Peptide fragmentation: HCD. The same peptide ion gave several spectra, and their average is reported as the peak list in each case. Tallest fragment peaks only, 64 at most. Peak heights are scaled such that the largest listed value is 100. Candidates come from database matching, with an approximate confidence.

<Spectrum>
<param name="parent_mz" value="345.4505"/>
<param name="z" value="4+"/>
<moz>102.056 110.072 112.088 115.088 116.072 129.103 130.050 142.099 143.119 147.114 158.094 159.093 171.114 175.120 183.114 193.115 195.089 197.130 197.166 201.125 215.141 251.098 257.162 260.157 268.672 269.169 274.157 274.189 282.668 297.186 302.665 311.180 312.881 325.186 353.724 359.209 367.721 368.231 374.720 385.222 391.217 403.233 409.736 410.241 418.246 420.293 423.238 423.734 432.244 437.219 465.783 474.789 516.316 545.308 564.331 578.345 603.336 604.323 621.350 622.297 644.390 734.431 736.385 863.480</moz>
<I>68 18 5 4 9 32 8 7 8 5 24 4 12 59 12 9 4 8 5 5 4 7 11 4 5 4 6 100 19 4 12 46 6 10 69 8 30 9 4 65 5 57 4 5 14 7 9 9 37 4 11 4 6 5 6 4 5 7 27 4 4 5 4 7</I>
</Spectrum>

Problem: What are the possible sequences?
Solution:
1. KLNAHGIELEVR (very high)

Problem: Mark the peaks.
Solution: [(102.06, "imm E"), (110.07, "imm H"), (112.09, "imm R-NH3"), (143.12, "internal GI-CO"), (158.09, "y1-NH3"), (171.11, "internal GI"), (175.12, "y1"), (193.12, "y3-H2O++"), (195.09, "internal HG"), (257.16, "y2-NH3"), (274.16, "b5-NH3++"), (274.19, "y2"), (282.67, "b5++"), (302.67, "b6-NH3++"), (311.18, "b6++"), (359.21, "b7-NH3++"), (367.72, "b7++"), (385.22, "y3-H2O"), (403.23, "y3"), (410.24, "b4-NH3"), (423.24, "b8-H2O++"), (423.73, "b8-NH3++"), (432.24, "b8++"), (437.22, "internal HGIE"), (516.32, "y4"), (564.33, "b5"), (603.34, "b6-H2O"), (604.32, "b6-NH3"), (621.35, "b6"), (734.43, "b7"), (863.48, "b8")]

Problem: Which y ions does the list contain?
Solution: y1, y2, y3 and y4.

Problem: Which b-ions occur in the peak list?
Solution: b5, b6, b7 and b8.